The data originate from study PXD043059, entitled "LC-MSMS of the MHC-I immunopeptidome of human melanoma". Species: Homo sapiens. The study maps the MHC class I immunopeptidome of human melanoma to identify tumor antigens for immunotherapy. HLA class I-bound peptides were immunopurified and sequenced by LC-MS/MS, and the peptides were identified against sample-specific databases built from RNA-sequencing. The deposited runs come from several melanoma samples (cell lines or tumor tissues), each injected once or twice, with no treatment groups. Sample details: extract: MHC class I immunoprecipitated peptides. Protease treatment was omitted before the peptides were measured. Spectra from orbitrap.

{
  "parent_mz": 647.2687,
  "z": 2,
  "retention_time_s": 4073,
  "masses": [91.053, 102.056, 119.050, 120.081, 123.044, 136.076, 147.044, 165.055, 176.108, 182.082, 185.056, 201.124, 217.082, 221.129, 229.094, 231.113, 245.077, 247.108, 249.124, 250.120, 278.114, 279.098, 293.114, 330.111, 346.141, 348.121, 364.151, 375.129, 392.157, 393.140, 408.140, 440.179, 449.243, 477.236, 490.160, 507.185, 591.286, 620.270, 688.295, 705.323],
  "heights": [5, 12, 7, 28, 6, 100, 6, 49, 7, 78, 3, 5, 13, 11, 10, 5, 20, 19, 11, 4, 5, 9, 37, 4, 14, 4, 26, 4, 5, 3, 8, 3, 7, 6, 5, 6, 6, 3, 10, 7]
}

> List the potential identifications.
{"FTDLNNYDEY": "near certain, 99%"}

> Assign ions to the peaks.
182.082 (y1) | 249.124 (b2) | 364.151 (b3) | 477.236 (b4) | 705.323 (b6) | 293.114 (y2-H2O) | 408.140 (y3-H2O) | 231.113 (b2-H2O) | 346.141 (b3-H2O) | 688.295 (b6-NH3) | 221.129 (a2) | 449.243 (a4) | 217.082 (int. TD) | 229.094 (int. NN) | 245.077 (int. DE) | 250.120 (int. NY-CO) | 278.114 (int. NY) | 279.098 (int. YD) | 392.157 (int. NNY) | 393.140 (int. NYD) | 507.185 (int. NNYD) | 102.056 (E immonium) | 120.081 (F immonium) | 136.076 (Y immonium)

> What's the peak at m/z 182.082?
m/z 182.082 = y1; the last residue (Y), charge 1+.

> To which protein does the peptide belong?
Semaphorin-5A (SEMA5A, Q13591), residues 1065 to 1074.